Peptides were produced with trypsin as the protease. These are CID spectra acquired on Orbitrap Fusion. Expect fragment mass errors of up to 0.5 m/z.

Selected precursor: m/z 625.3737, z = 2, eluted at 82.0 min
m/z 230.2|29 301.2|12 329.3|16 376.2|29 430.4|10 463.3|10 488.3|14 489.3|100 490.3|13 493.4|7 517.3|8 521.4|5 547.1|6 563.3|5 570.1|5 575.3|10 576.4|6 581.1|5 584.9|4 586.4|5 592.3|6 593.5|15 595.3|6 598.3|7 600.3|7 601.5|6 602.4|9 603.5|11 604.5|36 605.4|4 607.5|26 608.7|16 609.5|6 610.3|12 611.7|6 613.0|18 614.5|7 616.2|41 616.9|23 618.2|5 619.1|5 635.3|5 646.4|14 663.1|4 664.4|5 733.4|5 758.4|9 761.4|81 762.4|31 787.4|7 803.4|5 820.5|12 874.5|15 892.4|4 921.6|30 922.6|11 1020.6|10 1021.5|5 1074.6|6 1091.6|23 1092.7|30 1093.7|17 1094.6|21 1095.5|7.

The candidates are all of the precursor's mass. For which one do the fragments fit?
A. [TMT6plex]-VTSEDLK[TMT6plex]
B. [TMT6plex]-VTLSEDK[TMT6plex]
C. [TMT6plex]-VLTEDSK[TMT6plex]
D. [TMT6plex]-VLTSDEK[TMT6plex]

A, peptide [TMT6plex]-VTSEDLK[TMT6plex].

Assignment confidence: near certain
Annotated peaks: 301.2 a1, 329.3 b1, 376.2 y1, 430.4 b2, 489.3 y2 or a3, 517.3 b3, 586.4 y3-H2O, 604.5 y3, 605.4 y3 iso1, 616.2 parent-H2O++, 646.4 b4, 761.4 b5, 762.4 b5 iso1, 803.4 y5-NH3, 820.5 y5, 874.5 b6, 921.6 y6, 922.6 y6 iso1